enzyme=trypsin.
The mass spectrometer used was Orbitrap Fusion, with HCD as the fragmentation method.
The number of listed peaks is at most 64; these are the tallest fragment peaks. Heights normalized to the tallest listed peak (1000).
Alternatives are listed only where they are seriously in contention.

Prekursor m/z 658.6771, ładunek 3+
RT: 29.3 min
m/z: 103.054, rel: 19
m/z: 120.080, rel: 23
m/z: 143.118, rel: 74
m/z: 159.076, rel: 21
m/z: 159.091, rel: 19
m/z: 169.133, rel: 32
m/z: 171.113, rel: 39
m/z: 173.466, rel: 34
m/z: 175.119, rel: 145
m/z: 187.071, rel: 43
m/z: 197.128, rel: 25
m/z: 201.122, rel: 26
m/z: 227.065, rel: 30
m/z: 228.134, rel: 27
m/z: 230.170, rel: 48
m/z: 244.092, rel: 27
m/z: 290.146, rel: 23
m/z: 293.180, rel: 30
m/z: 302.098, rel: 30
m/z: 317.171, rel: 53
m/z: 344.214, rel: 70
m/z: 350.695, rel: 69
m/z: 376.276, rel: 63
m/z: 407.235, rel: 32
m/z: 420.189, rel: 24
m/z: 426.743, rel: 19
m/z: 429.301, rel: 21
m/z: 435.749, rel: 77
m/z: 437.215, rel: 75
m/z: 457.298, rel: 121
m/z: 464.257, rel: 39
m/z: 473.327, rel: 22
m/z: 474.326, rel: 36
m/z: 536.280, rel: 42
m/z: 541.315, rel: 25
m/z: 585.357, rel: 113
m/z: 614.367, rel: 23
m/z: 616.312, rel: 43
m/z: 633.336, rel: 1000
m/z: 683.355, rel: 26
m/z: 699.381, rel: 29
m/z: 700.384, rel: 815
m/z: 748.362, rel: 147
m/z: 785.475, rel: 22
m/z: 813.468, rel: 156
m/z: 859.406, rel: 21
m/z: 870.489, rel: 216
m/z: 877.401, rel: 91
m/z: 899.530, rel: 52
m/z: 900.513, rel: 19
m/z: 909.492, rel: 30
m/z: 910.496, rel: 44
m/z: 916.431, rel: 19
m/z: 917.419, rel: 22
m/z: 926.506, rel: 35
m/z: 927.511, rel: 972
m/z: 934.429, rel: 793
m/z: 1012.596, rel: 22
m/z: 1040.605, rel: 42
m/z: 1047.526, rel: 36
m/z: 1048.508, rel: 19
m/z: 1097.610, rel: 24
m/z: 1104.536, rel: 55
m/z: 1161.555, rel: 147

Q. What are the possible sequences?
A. (tmt)-NLQDLGGIGEDPVFDR [firm]

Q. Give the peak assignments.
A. 175.119 [y1], 290.146 [y2], 437.215 [y3], 536.280 [y4], 633.336 [y5], 317.171 [y5++], 748.362 [y6], 877.401 [y7], 934.429 [y8], 1104.536 [y10], 1161.555 [y11], 344.214 [b1], 457.298 [b2], 585.357 [b3], 700.384 [b4], 813.468 [b5], 870.489 [b6], 927.511 [b7], 1040.605 [b8], 1097.610 [b9], 420.189 [y3-NH3], 616.312 [y5-NH3], 683.355 [b4-NH3], 909.492 [b7-H2O], 429.301 [a2], 785.475 [a5], 1012.596 [a8], 143.118 [internal LG-CO], 159.076 [internal GE-CO], 169.133 [internal PV-CO], 171.113 [internal LG], 187.071 [internal GE], 197.128 [internal PV], 228.134 [internal LGG], 244.092 [internal QD], 302.098 [internal GED], 120.080 [imm(F)], 230.170 [intact tag]

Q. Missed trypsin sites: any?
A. It has none.

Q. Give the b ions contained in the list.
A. b1, b2, b3, b4, b5, b6, b7, b8 and b9.